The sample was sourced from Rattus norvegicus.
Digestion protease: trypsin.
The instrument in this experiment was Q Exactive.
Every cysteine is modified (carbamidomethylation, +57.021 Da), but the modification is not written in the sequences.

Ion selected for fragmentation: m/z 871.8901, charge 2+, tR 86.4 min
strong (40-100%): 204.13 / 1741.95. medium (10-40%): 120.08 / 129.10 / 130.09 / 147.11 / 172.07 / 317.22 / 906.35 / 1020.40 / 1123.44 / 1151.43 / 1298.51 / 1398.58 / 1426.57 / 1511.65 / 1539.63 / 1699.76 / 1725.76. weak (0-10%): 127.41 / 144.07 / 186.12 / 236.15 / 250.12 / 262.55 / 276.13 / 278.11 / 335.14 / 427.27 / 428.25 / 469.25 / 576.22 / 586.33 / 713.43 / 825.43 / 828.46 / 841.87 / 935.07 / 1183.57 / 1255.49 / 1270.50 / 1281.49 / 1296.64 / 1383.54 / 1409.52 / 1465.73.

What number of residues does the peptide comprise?
The peptide is 15 residues long.

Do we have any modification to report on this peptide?
Yes: carbamylation on the N-terminus.

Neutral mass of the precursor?
1741.766 Da, calculated as (m/z − 1.00728) × 2.

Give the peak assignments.
Imm-F	120.08
y1-H2O+	129.10
y1-NH3+	130.09
a1+	144.07
y1+	147.11
b1+	172.07
y2-H2O+	186.12
y2+	204.13
internal FQ	276.13
y3+	317.22
y4-H2O+	427.27
y4-NH3+	428.25
b10++	576.22
b8+	906.35
b9+	1020.40
a10+	1123.44
b10+	1151.43
a11+	1270.50
b11-NH3+	1281.49
b11+	1298.51
b12-NH3+	1409.52
b12+	1426.57
a13+	1511.65
b13+	1539.63

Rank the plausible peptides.
1. [Carbamyl]-QSSSSRDDNMFQIGK (probable)